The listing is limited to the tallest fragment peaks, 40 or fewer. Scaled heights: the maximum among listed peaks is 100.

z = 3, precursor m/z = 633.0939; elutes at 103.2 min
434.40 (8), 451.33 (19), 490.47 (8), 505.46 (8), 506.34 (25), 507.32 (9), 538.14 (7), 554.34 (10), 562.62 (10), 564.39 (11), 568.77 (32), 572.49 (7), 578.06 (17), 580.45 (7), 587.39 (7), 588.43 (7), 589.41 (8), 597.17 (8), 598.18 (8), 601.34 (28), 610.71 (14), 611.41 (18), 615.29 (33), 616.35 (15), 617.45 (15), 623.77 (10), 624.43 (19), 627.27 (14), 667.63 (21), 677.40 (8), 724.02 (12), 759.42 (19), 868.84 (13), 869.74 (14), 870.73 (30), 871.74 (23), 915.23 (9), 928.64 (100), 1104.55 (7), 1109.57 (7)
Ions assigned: 451.33 is y1, 564.39 is y2, 677.40 is y3, 490.47 is b3^2, 554.34 is b4^2, 610.71 is b5^2, 667.63 is b6^2, 724.02 is b7^2, 434.40 is y1-NH3, 627.27 is p-H2O^3
Best hit: (+304.21)-K(+304.21)LEQLLIK(+304.21) (secure)
PTMs: a TMTpro tag on the N-terminus, a TMTpro tag on K1 and a TMTpro tag on K8 | Chemical formula: C70[13C]21H160N14[15N]6O21 | Mass error: +0.3 ppm | Matched intensity: 19% | Backbone bonds with an ion: 5 of 7 | From protein: ZZ-type zinc finger-containing protein 3 (ZZZ3, Q8IYH5) | Protein positions: 662-669 | Species: Homo sapiens

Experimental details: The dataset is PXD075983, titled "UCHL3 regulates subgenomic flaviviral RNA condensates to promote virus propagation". The sample material stems from Homo sapiens. The sample was digested using trypsin. Instrument: Q Exactive HF; fragmentation: CID. Fragment masses are of low resolution, good to about 0.5 m/z.